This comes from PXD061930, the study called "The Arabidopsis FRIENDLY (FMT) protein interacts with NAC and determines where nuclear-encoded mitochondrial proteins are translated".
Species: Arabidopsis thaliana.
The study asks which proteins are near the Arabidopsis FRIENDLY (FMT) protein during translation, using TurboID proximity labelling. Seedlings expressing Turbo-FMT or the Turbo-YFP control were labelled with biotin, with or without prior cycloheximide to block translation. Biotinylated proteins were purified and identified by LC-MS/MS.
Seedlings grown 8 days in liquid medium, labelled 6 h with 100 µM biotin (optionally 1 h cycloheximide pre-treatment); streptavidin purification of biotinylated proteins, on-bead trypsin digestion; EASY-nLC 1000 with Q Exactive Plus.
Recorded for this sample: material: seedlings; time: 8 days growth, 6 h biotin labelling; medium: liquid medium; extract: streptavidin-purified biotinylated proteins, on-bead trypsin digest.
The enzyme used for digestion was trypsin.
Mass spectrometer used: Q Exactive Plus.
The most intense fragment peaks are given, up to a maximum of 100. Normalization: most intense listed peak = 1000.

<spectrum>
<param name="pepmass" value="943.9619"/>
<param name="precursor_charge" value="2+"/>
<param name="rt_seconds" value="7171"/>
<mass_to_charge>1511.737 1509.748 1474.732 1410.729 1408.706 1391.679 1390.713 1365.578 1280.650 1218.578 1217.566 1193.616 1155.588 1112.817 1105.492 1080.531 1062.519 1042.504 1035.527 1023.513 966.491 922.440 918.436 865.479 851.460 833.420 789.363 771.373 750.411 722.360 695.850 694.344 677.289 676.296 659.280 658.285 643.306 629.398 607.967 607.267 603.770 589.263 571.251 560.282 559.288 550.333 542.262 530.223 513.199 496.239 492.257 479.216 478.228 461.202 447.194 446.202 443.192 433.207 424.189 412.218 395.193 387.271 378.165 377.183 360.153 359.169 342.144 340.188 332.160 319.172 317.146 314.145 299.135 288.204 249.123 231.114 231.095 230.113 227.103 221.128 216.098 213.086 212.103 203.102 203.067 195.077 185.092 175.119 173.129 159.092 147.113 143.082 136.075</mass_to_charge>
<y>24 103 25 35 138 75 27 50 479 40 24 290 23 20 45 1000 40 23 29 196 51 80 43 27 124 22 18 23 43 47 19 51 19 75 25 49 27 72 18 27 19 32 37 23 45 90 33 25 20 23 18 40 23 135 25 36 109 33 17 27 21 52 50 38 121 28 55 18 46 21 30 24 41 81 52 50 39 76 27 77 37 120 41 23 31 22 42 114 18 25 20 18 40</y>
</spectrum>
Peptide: ETFTQSIGGDTAEYVLR, probability 0.99
Mods: none
Molecular formula: C82H127N21O30
Intensity explained: 71%
From protein: Probable flavonol synthase 5 (FLS5, Q9FFQ4)
Fragment annotation:
- y10, 1080.531
- y12, 1280.650
- y11, 1193.616
- y9, 1023.513
- y13, 1408.706
- b4-H2O, 461.202
- y7, 851.460
- b3-H2O, 360.153
- b2-H2O, 213.086
- y1, 175.119
- y14, 1509.748
- y4, 550.333
- y2, 288.204
- int. TF-CO, 221.128
- int. TQ, 230.113
- b6-H2O, 676.296
- y13-NH3, 1391.679
- int. TF, 249.123
- y3, 387.271
- y8, 966.491
- b3, 378.165
- int. TF-H2O, 231.114
- y6, 750.411
- int. TQ-H2O, 212.103
- int. TQS-H2O, 299.135
- imm. Y, 136.075
- y10-H2O, 1062.519
- b4, 479.216
- b2, 231.095
- int. FTQ, 377.183
- int. QS, 216.098
- b5-H2O, 589.263
- int. TQS, 317.146
- int. FTQ-H2O, 359.169
- y13-H2O, 1390.713
- b5, 607.267
- a2, 203.102
- int. TFTQ, 478.228
- y13-H2O++, 695.850
- b6-NH3, 677.289
- b7-H2O, 789.363